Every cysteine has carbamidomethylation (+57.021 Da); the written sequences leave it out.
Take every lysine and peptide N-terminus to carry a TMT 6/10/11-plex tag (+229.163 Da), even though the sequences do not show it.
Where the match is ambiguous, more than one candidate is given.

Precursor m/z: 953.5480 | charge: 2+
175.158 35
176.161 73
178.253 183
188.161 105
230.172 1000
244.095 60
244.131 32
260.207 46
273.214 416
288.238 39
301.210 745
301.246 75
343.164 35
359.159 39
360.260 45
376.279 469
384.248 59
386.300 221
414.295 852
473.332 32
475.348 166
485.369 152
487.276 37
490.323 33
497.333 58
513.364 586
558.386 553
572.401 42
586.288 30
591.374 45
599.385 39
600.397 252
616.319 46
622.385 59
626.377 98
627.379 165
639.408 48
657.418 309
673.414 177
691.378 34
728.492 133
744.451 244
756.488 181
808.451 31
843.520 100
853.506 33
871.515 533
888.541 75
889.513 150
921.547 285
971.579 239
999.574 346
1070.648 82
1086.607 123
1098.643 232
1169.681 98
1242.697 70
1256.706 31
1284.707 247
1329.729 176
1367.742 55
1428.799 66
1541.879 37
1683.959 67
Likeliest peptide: ALVSGVDQVADM(+15.99)VK
Est. probability: 0.99
Close rivals: none
Modifications: oxidation on M12; Formula: C77[13C]8H146N18[15N]2O26S; Precursor error: +8.8 ppm; Source protein: 60 kDa chaperonin (Dhaf_0735, B8FW13); Protein positions: 6-19; Protein's organism: Desulfitobacterium hafniense; Observed mass: 1905.081 Da; Order not shown by the fragments: none
What each peak is: 230.172 intact tag | 414.295 b2 | 301.210 b1 | 513.364 b3 | 558.386 y3-64 | 871.515 b7 | 376.279 y1 | 273.214 a1 | 999.574 b8 | 657.418 b5 | 921.547 p-64^2+ | 600.397 b4 | 1284.707 b11 | 744.451 y5-64 | 971.579 a8 | 1098.643 b9 | 386.300 a2 | 756.488 b6 | 673.414 y4-64 | 1329.729 y11-64 | 475.348 y2 | 485.369 a3 | 889.513 y6-18 | 728.492 a6 | 1086.607 y8-64 | 843.520 a7 | 1169.681 b10 | 1070.648 a9 | 1242.697 y10-64 | 1428.799 y12-64 | 244.095 DQ internal | 622.385 y3 | 1367.742 b12-64 | 639.408 b5-18 | 572.401 a4 | 359.159 SGVD internal | 1541.879 y13-64 | 343.164 VDQ internal | 853.506 b7-18 | 244.131 VSG internal | 1256.706 a11 | 808.451 y5

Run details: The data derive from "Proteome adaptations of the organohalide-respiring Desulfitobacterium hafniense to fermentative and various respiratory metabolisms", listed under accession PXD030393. Sample organism: Desulfitobacterium hafniense DCB-2. Conditions of this sample: strain: DCB-2; material: cells; extract: OFF-Gel peptide fraction; fraction: 01. Protein cleavage by trypsin. The peptide ions were fragmented by HCD; the mass spectrometer was Orbitrap Fusion Lumos.